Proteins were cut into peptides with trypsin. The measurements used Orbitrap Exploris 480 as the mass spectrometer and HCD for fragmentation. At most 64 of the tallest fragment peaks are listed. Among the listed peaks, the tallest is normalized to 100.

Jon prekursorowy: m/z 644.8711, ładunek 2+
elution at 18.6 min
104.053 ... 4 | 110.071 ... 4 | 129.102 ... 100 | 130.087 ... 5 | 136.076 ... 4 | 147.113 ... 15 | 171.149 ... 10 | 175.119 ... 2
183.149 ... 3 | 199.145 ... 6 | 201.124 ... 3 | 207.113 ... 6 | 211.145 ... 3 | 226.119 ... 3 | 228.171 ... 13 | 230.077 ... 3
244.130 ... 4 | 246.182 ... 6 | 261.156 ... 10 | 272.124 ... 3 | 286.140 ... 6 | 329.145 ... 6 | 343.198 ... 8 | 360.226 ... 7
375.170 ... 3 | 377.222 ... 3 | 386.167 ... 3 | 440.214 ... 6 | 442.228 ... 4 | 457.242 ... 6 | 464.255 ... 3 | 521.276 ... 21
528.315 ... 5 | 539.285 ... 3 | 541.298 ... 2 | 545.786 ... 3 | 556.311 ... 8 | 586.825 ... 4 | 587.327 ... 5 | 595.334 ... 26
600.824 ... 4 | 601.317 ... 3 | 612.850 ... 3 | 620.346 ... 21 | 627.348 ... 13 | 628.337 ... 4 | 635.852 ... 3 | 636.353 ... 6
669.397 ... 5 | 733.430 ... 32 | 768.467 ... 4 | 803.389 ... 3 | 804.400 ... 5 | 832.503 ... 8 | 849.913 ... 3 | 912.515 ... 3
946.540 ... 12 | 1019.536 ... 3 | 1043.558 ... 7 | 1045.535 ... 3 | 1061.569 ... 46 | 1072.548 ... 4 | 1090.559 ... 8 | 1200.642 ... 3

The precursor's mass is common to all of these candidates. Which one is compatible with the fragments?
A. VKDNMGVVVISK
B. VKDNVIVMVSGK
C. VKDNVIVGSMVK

The answer is C, VKDNVIVGSMVK. b and y ions matched: 8 for A, 14 for B and 19 for C.

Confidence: 99%
Fragment annotation: 147.113 (y1), 246.182 (y2), 377.222 (y3), 464.255 (y4), 521.276 (y5), 620.346 (y6), 733.430 (y7), 832.503 (y8), 946.540 (y9), 1061.569 (y10), 595.334 (y11++), 228.171 (b2), 343.198 (b3), 457.242 (b4), 556.311 (b5), 669.397 (b6), 768.467 (b7), 912.515 (b9), 1043.558 (b10), 129.102 (y1-H2O), 130.087 (y1-NH3), 586.825 (y11-NH3++), 211.145 (b2-NH3), 440.214 (b4-NH3), 539.285 (b5-NH3), 528.315 (a5), 636.353 (precursor-NH3++), 230.077 (int(DN)), 244.130 (int(KD)), 329.145 (int(DNV)), 375.170 (int(VGSM)), 442.228 (int(DNVI)), 104.053 (imm. M), 587.327 (y11-NH3++ M+1)